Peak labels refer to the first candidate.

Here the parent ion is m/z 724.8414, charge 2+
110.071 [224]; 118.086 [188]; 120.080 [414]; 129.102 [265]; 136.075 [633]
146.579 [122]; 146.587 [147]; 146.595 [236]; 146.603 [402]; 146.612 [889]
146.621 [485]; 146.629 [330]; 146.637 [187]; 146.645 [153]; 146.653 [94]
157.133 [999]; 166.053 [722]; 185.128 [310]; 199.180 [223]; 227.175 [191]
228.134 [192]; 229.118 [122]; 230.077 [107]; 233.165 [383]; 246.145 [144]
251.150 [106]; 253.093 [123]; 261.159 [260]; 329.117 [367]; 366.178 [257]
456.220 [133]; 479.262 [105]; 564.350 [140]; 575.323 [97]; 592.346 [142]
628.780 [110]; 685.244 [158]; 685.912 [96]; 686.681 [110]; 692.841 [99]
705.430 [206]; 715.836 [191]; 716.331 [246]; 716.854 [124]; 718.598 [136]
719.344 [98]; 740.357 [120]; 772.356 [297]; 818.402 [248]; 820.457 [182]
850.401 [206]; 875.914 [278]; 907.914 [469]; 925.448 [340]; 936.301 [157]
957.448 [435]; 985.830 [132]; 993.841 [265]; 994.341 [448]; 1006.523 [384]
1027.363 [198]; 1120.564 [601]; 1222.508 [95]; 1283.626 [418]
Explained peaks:
y1 +M(+15.99) 166.053
y2 +Y 329.117
y10 1222.508
b2 +IL 227.175
b5 +LDH 592.346
b6 +L 705.430
b7 +D 820.457
b9 +GE 1006.523
b10 +N 1120.564
b11 +Y 1283.626
a2 199.180
a5 564.350
parent-CH4SO++ 692.841
parent-H2O++ 715.836
parent-NH3++ 716.331
int LDH 366.178
int LLDH 479.262
immonium H 110.071
immonium Y 136.075
Proposed sequence: ILLDHLDGENYM(+15.99) - 99%
Elemental formula: C63H97N15O22S; Share of listed intensity explained: 32%; Cleavages seen: 7 of 11; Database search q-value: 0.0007; From protein: Condensin complex subunit 1 (NCAPD2, Q15021); Species: Homo sapiens; Observed mass: 1447.668 Da

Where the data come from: The sample under study is from Homo sapiens. Sample details: run type: fraction series; strain: SK-N-MC expressing HLA-A*02:01; material: cells; health: Ewing sarcoma; treatment: interferon gamma; dose: 100 IU/mL; time: 24 h; extract: HLA class I peptides (bb7.2 immunoprecipitation); fraction: 5. The peptides were analyzed without enzymatic digestion. Setup: Orbitrap Fusion, HCD.